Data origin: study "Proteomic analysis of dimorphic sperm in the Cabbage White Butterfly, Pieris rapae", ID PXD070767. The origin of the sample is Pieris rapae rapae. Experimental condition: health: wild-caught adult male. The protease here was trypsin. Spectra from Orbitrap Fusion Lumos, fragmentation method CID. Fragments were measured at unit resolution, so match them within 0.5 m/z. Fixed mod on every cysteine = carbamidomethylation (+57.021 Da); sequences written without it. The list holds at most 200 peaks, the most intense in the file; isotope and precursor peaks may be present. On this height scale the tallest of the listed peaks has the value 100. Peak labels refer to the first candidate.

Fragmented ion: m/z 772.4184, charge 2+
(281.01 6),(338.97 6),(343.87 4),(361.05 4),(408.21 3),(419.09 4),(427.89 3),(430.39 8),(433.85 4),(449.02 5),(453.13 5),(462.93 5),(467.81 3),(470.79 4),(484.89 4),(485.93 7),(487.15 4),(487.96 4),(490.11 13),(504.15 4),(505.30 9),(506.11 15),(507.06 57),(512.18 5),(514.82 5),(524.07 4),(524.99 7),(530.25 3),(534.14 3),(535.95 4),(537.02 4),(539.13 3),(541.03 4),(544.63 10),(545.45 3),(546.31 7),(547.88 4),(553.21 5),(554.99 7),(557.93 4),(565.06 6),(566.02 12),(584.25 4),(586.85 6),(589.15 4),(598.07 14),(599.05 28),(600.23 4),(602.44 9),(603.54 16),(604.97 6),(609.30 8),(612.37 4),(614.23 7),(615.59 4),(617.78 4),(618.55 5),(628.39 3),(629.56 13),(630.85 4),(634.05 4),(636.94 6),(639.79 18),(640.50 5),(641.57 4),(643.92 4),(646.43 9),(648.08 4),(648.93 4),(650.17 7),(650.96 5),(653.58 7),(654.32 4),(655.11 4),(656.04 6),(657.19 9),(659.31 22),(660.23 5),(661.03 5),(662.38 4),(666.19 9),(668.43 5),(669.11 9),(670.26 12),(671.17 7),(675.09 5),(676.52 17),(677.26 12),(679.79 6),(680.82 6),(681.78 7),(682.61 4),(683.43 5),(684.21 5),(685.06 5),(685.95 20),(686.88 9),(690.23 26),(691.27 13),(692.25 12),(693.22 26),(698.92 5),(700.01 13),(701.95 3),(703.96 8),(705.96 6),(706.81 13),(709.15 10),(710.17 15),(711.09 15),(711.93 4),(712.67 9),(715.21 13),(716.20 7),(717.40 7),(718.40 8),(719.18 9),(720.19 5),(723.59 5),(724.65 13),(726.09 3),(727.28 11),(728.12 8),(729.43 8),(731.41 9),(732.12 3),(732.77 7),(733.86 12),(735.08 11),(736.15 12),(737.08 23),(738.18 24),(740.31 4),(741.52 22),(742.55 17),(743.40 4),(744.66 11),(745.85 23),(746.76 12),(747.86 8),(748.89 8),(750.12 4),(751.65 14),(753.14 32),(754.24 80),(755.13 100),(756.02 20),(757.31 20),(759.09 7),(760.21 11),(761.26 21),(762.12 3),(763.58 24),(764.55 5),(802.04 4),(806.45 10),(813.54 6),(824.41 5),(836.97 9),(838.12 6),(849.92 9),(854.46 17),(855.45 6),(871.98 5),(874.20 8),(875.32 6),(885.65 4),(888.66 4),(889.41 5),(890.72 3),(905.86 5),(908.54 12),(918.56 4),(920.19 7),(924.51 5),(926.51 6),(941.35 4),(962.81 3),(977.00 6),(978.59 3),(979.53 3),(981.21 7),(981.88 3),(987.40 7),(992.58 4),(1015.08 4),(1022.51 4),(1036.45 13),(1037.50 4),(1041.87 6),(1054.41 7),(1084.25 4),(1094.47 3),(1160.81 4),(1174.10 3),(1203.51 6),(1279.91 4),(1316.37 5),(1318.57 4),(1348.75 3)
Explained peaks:
690.23,y(6)
763.58,precursor-H2O 2+
761.26,y(7)
854.46,b(8)
1036.45,b(10)-H2O
691.27,y(6) M+1
490.11,y(4)
670.26,b(6)
602.44,y(11) 2+
671.17,b(6) M+1
855.45,b(8) M+1
361.05,y(3)
762.12,y(7) M+1
Best match: NILSEIIASIEDAR (probable, 90%)
Calculated monoisotopic mass: 1542.8253 Da; Error: -2.0 ppm; Share of listed intensity explained: 9%; Bonds covered: 6 of 13; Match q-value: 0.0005; Protein: Adenylate kinase 9 (PMACD_LOCUS2010, A0A821MUU8); Measured neutral mass: 1542.822 Da; Residues the ladder does not order: N1-L3, S4-I6, S9-I10, D12-R14